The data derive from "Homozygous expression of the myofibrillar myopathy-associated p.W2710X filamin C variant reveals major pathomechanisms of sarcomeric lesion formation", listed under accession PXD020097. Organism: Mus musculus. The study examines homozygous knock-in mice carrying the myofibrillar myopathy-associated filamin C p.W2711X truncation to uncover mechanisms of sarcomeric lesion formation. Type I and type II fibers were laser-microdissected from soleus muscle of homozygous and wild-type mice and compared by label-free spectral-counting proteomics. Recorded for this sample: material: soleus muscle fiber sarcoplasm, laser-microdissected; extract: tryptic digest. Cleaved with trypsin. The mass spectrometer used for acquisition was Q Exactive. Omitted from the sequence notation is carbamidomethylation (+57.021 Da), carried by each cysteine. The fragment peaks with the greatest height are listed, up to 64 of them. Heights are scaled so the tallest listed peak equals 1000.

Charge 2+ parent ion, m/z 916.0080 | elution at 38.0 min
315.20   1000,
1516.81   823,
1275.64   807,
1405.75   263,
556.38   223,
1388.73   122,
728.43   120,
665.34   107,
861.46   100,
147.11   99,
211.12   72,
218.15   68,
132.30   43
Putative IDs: {"ARPEPNPVIEGDLKPAK": "high, 99%"}
Modifications: none
Molecular formula: C81H135N23O25
Explained intensity: 92%
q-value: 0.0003
Organism: Mus musculus
Measured neutral mass: 1830.001 Da
Order not shown by the fragments: A1-N6, P7-V8, I9-E10, G11-D12
Ion assignments:
147.11  y1
211.12  b2-NH3
218.15  y2
315.20  y3
556.38  y5
665.34  b6
728.43  y7
861.46  b8
1275.64  b12
1388.73  b13
1516.81  b14